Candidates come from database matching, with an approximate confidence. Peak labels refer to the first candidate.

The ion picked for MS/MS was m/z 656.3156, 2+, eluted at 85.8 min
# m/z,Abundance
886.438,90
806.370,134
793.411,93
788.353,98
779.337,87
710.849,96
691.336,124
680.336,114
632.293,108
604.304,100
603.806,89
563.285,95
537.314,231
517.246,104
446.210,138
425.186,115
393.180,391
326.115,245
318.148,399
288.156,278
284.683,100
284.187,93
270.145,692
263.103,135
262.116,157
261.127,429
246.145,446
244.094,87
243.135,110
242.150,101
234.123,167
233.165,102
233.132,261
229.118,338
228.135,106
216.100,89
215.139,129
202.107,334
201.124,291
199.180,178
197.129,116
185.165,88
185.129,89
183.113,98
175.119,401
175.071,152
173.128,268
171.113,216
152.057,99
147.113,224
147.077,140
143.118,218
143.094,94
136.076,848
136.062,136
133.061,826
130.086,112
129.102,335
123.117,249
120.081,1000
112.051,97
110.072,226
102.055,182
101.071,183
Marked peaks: y1 133.06, y2 246.15, y3 393.18, y5 563.29, b2 175.07, b3 288.16, b9 806.37, y2-H2O 228.14, y2-NH3 229.12, b3-H2O 270.15, b9-H2O 788.35, a2 147.08, int(AGI) 242.15, int(DAG) 244.09, int(GIM(ox)) 318.15, immonium F 120.08
Top hit: SSIFDAGAGIM(ox)LN, 0.99
Modified residues: oxidation on M11; Formula: C56H90N14O20S; Error: -0.8 ppm; Share of listed intensity explained: 38%; From protein: Glyceraldehyde-3-phosphate dehydrogenase (GAP, D7FSU9); Taxon: Ectocarpus siliculosus; Peptide ends: one end was not made by the enzyme; Residues whose order the peaks leave open: F4-A8

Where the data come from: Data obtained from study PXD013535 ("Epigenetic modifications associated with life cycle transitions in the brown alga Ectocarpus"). The sample was sourced from Ectocarpus siliculosus. Digestion protease: trypsin. Instrument and fragmentation method: Q Exactive HF-X, HCD.